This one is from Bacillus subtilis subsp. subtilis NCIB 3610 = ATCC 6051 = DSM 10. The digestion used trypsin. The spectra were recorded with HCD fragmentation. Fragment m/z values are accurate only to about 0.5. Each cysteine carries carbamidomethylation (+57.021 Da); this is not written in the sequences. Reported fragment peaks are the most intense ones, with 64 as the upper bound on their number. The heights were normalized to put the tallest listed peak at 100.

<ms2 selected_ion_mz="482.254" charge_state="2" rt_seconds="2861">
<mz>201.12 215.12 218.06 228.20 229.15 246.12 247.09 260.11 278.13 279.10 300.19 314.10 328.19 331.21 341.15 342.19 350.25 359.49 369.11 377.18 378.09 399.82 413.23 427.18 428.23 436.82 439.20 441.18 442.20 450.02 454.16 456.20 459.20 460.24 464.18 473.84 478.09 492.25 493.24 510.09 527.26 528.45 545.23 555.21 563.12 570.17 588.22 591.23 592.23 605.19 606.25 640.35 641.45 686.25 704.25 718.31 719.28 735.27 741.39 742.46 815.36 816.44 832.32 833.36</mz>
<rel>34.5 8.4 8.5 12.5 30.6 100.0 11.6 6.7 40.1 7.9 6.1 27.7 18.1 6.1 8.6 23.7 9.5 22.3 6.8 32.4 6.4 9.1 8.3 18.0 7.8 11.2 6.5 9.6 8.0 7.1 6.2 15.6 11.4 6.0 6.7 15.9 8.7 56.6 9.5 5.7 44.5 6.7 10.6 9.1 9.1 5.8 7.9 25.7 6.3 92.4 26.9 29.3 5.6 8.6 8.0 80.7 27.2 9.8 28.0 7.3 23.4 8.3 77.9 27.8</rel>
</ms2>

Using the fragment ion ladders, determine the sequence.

Precursor m/z 482.254, charge 2+, neutral mass 962.493 Da.

y series from the C-terminal end, starting value H2O + H+ (19.018):
y2 278.13: +259.11 = a gap that fits C(+57.02) + V, or K/Q + M (order open)
y3 377.18: +99.05 = V
y4 492.25: +115.07 = D
y5 605.19: +112.94 = L/I
y6 718.31: +113.12 = L/I
y7 832.32: +114.01 = N
Step from the last y ion to MH+: 131.18 = M

Reading the b ions from the N-terminus, with a proton (1.007) as the start:
b2 246.12: +245.11 = a gap that fits M + N (order open)
b 686.25: +440.13 = a gap of unknown composition
Gap from the last b ion to MH+ - H2O: 259.24 = a gap that fits C(+57.02) + V, or K/Q + M (order open)

Sequence with mass gaps: MNLLDV[259.11 Da]. Leu and Ile weigh the same, so both are written L.

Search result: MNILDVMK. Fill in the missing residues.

The gap of 259.11 is MK, calculated 259.135.
Its calculated mass is 962.493 Da, and the precursor gives 962.493.

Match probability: 0.99
Peaks accounted for: a2 at 218.06; b2-NH3 at 229.15; b2 at 246.12; y2-H2O at 260.11; y2 at 278.13; a3 at 331.21; b3-H2O at 341.15; b3-NH3 at 342.19; y3 at 377.18; y3+i at 378.09; b4-H2O at 454.16; y4 at 492.25; y4+i at 493.24; b5-NH3 at 570.17; y5-NH3 at 588.22; y5 at 605.19; y5+i at 606.25; b6 at 686.25; y6 at 718.31; y6+i at 719.28; y7-NH3 at 815.36; y7-NH3+i at 816.44; y7 at 832.32; y7+i at 833.36